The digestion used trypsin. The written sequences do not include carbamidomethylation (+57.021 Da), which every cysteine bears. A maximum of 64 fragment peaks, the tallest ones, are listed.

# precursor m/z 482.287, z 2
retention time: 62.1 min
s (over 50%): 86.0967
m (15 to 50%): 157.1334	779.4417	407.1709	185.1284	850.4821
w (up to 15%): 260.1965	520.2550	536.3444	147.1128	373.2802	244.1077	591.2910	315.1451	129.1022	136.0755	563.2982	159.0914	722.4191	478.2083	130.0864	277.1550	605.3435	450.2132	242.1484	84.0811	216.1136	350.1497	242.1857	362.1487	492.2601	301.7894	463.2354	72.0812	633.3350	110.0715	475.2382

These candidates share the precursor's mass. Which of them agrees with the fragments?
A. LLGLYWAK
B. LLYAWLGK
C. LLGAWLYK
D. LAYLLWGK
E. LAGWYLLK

E fits best.

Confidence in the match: 0.99
Fragment annotation:
- imm(K-NH3), 84.0811
- imm(L/I), 86.0967
- y1-H2O, 129.1022
- y1-NH3, 130.0864
- imm(Y), 136.0755
- y1, 147.1128
- a2, 157.1334
- imm(W), 159.0914
- b2, 185.1284
- int(GW-CO), 216.1136
- b3, 242.1484
- y2-H2O, 242.1857
- int(GW), 244.1077
- y2, 260.1965
- int(YL), 277.1550
- int(AGW), 315.1451
- int(WY), 350.1497
- y3, 373.2802
- int(GWY), 407.1709
- int(WYL), 463.2354
- int(AGWY), 478.2083
- int(GWYL), 520.2550
- y4, 536.3444
- a5, 563.2982
- b5, 591.2910
- y5, 722.4191
- y6, 779.4417
- y7, 850.4821